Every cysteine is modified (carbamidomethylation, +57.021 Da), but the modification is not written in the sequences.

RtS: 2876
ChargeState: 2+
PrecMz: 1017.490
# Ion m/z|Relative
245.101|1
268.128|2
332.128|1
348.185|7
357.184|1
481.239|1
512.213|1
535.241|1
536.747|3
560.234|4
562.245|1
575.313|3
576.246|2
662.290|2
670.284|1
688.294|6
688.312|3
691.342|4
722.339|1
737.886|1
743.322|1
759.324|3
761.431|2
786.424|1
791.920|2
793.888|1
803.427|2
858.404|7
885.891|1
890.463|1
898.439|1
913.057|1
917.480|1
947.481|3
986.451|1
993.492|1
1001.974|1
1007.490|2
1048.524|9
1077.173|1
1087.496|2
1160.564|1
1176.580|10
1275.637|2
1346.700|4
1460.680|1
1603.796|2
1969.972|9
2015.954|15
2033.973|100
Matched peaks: 348.185 = y3; 575.313 = y5; 803.427 = y7; 890.463 = y8; 947.481 = y9; 1048.524 = y10; 1176.580 = y11; 1275.637 = y12; 1346.700 = y13; 737.886 = y14^2; 1603.796 = y15; 332.128 = b3; 560.234 = b5; 688.294 = b6; 759.324 = b7; 858.404 = b8; 986.451 = b9; 1087.496 = b10; 793.888 = y15-17^2; 268.128 = b3-64; 670.284 = b6-18; 2033.973 = prec
Peptide call: SPM(+15.99)VEQAVQTGSLDNLNSK
Confidence: 0.99
Lower-ranked matches: none
Mods: oxidation on M3
Elemental formula: C83H140N24O33S
Intensity explained: 73%
Bonds covered: 12 of 18
Organism: Bos taurus
Stretches of unproven order: S1-M3, L13-D14, N15-L16, N17-K19

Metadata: Species sampled: Bos taurus. Experimental condition: material: pool of 4 embryos; time: 4-6 cell stage. Cleaved with trypsin. Mass spectrometer: timsTOF.